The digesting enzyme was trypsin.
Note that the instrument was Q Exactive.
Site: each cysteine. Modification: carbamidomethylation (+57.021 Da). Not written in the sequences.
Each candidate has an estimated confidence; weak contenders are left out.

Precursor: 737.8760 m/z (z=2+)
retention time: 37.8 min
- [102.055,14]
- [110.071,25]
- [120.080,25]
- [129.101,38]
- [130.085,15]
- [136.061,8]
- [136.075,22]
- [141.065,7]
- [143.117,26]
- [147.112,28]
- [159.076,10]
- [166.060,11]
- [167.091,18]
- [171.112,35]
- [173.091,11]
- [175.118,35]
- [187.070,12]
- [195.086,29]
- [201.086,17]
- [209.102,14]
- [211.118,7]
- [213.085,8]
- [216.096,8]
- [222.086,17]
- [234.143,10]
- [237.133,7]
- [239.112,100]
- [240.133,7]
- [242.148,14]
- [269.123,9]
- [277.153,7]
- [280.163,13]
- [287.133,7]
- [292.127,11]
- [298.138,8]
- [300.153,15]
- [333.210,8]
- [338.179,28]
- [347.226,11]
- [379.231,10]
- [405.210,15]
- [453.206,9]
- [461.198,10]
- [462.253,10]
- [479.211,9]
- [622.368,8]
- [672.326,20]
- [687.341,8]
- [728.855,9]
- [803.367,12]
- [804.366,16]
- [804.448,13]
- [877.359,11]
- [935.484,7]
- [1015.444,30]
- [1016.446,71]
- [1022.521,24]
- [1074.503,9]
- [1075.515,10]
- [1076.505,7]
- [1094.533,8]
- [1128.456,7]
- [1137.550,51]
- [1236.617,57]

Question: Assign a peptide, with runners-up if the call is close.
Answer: THVDSMTSQTLVR
Confidence: 0.90
Other contenders: none

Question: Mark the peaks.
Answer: 175.118: y_1; 804.448: y_7; 935.484: y_8; 1022.521: y_9; 1137.550: y_10; 1236.617: y_11; 687.341: y_12^2+; 239.112: b_2; 338.179: b_3; 453.206: b_4; 211.118: a_2; 728.855: prec-H2O^2+; 110.071: imm. H

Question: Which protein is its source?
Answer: Multifunctional protein CAD (CAD, A0A671UBA5), residues 1466 to 1478.

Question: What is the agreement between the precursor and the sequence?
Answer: Calculation gives m/z 737.8696, hence an error of +8.7 ppm.

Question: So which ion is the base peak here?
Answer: The ion observed at m/z 239.112 is b_2. It represents the first 2 residues (TH), charge 1+.